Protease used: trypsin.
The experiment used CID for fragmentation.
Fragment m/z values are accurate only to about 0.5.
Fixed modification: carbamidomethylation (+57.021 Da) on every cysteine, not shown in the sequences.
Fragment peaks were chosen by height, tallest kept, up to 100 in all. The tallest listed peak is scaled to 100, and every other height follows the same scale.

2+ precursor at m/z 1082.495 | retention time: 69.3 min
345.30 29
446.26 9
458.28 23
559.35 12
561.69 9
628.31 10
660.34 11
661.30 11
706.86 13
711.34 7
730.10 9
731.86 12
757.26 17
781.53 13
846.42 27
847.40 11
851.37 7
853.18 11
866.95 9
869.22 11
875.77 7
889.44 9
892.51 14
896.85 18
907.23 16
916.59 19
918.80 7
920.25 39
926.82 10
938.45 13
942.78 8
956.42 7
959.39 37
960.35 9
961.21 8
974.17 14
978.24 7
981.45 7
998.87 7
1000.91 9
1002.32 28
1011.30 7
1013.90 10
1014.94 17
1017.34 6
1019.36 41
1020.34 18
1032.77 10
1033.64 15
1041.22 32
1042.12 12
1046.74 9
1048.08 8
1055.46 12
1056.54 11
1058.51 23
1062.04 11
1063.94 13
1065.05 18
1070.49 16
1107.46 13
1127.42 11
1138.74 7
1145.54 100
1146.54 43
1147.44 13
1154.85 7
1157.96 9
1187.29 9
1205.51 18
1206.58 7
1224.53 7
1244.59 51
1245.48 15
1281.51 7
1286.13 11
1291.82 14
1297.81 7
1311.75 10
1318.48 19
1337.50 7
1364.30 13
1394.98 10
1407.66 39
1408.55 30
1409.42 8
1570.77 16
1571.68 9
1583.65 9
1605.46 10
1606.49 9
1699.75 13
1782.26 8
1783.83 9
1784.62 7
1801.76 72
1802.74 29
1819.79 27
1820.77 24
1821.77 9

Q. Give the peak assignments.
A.
y3 345.30
y4 458.28
y5 559.35
y6 660.34
b6 757.26
y8 846.42
y8 M+1 847.40
b7 920.25
y9 959.39
y9 M+1 960.35
y17^2 981.45
b8 1019.36
b8 M+1 1020.34
y11 1145.54
y11 M+1 1146.54
b10 1205.51
b10 M+1 1206.58
y12 1244.59
y12 M+1 1245.48
b11 1318.48
y13 1407.66
y13 M+1 1408.55
y14 1570.77
y14 M+1 1571.68
y15 1699.75
b16-H2O 1801.76
b16-H2O M+1 1802.74
b16 1819.79
b16 M+1 1820.77

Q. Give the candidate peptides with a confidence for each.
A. AMM(+15.99)DEYYVGEIDATTIPTK
How sure: highly likely
Lower-ranked matches: AM(+15.99)MDEYYVGEIDATTIPTK (less likely)

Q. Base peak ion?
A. The peak at m/z 1145.54 is the ion y11, which here means the last 11 residues (GEIDATTIPTK), charge 1+.

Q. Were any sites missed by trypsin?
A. None.